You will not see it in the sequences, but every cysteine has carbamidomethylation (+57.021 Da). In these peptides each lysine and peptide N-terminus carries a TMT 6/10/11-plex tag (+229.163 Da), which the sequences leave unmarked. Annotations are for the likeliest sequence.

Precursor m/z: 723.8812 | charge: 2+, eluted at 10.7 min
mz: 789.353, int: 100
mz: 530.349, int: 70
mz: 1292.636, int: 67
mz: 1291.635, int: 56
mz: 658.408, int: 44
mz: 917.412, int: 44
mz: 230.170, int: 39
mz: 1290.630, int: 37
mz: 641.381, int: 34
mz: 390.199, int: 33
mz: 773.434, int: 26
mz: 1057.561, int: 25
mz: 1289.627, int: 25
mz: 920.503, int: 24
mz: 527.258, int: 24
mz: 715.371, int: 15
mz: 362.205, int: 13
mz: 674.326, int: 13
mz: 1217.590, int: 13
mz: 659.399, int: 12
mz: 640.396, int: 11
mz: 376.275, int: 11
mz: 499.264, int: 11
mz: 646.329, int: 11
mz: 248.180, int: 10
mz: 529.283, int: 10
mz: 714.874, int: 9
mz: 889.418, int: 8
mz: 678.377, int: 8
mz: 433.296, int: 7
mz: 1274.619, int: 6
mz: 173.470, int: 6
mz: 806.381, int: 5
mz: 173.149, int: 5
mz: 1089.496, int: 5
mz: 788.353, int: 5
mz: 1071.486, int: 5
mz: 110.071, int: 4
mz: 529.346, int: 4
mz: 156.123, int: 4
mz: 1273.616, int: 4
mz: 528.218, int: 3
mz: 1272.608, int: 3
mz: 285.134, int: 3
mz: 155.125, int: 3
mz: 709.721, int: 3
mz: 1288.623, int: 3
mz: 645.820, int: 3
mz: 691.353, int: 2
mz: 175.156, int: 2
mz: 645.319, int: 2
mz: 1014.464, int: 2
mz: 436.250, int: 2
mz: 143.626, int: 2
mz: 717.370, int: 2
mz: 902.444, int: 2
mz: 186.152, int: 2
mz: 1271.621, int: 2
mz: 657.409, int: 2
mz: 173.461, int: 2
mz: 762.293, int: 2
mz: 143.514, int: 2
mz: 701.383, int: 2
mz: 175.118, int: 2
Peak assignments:
b4 789.353
y3 530.349
y4 658.408
b5 917.412
tag ion 230.170
y4-NH3 641.381
b1 390.199
y5 773.434
y7 1057.561
y6 920.503
b2 527.258
precursor-NH3^2 715.371
a1 362.205
b3 674.326
y4-H2O 640.396
y1 376.275
a2 499.264
a3 646.329
y7^2 529.283
precursor-H2O^2 714.874
a5 889.418
y2 433.296
b7 1071.486
imm H 110.071
int HFDQ 528.218
int HF 285.134
b6 1014.464
Candidate sequences: {"CHFDQPGK": "near certain"}
Modifications: only the fixed ones; Chemical formula: C58[13C]8H101N15[15N]2O17S; Theoretical neutral mass: 1445.7491 Da; Error: -0.9 ppm; Intensity explained: 65%; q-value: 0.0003; From protein: 60S ribosomal protein L13 (CTHT_0045000, G0S992); Location: 24-31; Measured neutral mass: 1445.748 Da

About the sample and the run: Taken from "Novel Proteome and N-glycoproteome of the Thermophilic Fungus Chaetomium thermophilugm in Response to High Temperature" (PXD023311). This one is from Thermochaetoides thermophila. Recorded for this sample: strain: CGMCC 3.17990; material: mycelium; medium: CCM medium; time: 3 days growth; temperature: 30, 50 and 55 °C mixed in one TMT set; fraction: 1. For digestion, trypsin was used. Precursors were fragmented using HCD; instrument: Q Exactive Plus.